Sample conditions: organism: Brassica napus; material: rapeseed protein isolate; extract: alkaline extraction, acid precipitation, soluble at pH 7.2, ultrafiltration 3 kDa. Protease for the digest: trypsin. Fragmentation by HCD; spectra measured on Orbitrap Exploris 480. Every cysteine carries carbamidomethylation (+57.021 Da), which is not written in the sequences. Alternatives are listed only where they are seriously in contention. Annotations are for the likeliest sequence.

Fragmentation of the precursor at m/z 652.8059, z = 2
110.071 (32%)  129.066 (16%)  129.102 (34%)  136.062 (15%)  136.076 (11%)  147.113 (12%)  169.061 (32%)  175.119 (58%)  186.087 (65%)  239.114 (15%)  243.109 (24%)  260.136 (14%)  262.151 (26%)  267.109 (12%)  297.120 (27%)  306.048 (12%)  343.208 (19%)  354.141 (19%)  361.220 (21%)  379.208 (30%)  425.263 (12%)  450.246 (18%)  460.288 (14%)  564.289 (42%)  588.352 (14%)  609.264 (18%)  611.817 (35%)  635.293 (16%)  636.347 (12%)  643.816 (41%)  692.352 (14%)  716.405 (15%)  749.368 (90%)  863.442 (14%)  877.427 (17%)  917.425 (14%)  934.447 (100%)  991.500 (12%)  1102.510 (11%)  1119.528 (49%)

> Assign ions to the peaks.
175.12: y1+ +R
379.21: y3+ +GF
564.29: y5+ +GQ
692.35: y6+ +Q
749.37: y7+ +G
877.43: y8+ +Q
934.45: y9+ +G
1119.53: y11+ +GQ
186.09: b2+ +GQ
243.11: b3+ +G
917.43: y9-NH3+
1102.51: y11-NH3+
169.06: b2-NH3+
354.14: b4-NH3+

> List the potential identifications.
GQGQGQGQGQGFR (99%)

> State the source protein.
Cruciferin CRU4 (CRU4, P33522, Brassica napus), residues 124 to 136; the same sequence is also encoded elsewhere (other genes: 2).